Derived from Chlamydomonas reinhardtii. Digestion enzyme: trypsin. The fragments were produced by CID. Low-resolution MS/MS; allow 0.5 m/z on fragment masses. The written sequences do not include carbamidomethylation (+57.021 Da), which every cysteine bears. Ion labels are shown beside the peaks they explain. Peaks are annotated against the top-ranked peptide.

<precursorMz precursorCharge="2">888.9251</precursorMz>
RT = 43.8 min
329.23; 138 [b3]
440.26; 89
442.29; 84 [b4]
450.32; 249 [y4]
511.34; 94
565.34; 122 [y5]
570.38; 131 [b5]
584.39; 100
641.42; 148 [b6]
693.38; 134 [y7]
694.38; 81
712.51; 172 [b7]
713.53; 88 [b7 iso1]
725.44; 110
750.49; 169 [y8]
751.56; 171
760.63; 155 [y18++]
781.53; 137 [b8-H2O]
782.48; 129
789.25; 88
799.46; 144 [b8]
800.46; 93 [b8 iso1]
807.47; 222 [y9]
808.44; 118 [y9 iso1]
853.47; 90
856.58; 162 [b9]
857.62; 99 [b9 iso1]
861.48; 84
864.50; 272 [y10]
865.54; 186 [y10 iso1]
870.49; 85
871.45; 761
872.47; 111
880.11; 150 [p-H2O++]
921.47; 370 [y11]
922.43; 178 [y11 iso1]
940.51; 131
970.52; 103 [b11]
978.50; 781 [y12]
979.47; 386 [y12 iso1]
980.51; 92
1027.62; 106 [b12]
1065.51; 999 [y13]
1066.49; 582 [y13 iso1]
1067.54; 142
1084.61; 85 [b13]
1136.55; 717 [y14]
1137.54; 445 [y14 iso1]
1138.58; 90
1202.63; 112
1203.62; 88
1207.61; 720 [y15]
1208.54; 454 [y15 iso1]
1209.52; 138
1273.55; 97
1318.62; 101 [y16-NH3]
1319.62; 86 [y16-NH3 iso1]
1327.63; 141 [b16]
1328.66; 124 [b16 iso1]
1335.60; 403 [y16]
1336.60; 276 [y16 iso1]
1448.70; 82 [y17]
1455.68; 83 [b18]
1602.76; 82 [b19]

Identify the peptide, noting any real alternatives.
WAALQAASGGGGGGADGAFR (99%)

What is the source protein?
Nuclear pore complex protein (CHLRE_10g425675v5, A0A2K3D9H2), residues 298 to 317.

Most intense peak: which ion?
That's y13 at m/z 1065.51, in other words the last 13 residues (SGGGGGGADGAFR), charge 1+.

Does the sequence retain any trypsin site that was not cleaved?
The peptide contains none.